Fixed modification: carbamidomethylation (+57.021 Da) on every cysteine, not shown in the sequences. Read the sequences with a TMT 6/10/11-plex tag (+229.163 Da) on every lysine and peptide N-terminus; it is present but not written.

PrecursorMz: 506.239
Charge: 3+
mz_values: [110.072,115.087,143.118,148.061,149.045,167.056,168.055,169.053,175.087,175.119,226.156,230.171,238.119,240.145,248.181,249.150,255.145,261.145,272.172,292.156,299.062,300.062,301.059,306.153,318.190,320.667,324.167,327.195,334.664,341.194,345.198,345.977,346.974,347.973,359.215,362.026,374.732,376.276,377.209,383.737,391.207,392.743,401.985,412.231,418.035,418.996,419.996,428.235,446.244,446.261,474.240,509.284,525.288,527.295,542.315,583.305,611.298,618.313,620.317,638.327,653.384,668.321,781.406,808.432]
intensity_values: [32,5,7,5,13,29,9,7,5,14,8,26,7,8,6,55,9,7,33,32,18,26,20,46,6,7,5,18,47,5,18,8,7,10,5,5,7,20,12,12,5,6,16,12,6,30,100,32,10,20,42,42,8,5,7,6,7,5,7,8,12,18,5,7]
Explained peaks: 175.119 = y1 +R; 272.172 = y2 +P; 345.198 = b1 +D; 474.240 = b2 +E; 611.298 = b3 +H; 306.153 = b3^2; 668.321 = b4 +G; 334.664 = b4^2; 781.406 = b5 +L; 391.207 = b5^2; 255.145 = y2-NH3; 341.194 = y3-H3PO4; 412.231 = y4-H3PO4; 509.284 = y5-H3PO4; 638.327 = y6-H3PO4; 808.432 = y8-H3PO4; 446.244 = a2; 583.305 = a3; 110.072 = immonium H; 230.171 = intact tag
Sequence: DEHGLEPAS[+79.9663]PR [99%]
Modifications: phosphorylation on S9 | Molecular formula: C58[13C]4H99N17[15N]O24P | Share of listed intensity explained: 38% | Bonds covered: 7 of 10 | Protein match: Chromodomain-helicase-DNA-binding protein 2 (Chd2, E9PZM4) | Protein positions: 1357-1367 | Taxon: Mus musculus | Observed mass: 1515.695 Da | Residues whose order the peaks leave open: E6-S9

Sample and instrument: The origin of the sample is Mus musculus. Recorded for this sample: strain: C57BL/6J; material: pancreatic islets.